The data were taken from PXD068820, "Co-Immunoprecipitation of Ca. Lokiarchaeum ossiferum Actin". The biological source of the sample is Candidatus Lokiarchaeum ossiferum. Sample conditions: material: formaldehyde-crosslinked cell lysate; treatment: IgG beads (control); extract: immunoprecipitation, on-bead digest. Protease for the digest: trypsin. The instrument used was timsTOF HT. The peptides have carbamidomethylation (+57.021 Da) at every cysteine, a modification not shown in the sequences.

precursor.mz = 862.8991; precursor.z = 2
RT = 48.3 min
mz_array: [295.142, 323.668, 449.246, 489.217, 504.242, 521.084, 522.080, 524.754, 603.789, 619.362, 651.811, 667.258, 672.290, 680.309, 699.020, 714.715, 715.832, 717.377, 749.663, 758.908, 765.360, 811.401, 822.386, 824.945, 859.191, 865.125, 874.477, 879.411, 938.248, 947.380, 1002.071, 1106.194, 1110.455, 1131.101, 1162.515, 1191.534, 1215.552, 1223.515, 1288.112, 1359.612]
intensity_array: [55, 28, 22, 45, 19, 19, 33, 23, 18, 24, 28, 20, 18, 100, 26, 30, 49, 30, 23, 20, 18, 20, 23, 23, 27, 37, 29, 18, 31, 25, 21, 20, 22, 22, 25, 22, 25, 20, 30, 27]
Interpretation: FFAPALMDNPEETDK (prob. 90%)
Molecular formula: C77H113N17O26S | Monoisotopic mass: 1723.7763 Da | Precursor error: +4.2 ppm | Share of listed intensity explained: 27% | Backbone bonds with an ion: 4 of 14 | Taxon: Candidatus Lokiarchaeum | Measured neutral mass: 1723.784 Da
What each peak is: 295.142 [b2] | 680.309 [y12^2] | 715.832 [y13^2] | 947.380 [y8] | 1191.534 [y10] | 1215.552 [b11-H2O] | 1359.612 [y12]